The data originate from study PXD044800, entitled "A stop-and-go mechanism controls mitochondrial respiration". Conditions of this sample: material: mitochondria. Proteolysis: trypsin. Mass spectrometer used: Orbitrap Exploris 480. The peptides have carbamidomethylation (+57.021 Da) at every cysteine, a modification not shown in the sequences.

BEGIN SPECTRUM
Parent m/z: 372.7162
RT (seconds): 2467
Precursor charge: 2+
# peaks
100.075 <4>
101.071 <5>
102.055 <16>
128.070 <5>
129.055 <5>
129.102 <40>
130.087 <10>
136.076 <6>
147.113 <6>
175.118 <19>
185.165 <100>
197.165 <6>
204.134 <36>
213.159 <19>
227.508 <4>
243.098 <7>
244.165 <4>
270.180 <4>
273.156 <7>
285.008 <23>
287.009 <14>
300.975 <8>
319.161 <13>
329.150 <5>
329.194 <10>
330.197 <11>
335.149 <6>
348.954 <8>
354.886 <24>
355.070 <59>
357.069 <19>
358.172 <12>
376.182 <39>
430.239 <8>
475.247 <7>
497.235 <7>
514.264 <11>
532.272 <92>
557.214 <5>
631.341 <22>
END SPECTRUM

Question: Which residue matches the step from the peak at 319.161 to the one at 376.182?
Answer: The peaks are 57.021 apart, matching glycine (G) with residue mass 57.021.

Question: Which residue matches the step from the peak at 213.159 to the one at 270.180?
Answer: The gap comes to 57.021. The residue that fits is glycine (G), residue mass 57.021.

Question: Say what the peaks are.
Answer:
129.102  y1-H2O
130.087  y1-NH3
147.113  y1
185.165  a2
204.134  y2
213.159  b2
270.180  b3
319.161  y3
358.172  y4-H2O
376.182  y4
475.247  y5
532.272  y6
631.341  y7

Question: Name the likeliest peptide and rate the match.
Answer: LVGVGN[+0.9840]GK - 99%

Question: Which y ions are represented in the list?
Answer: y1, y2, y3, y4, y5, y6 and y7.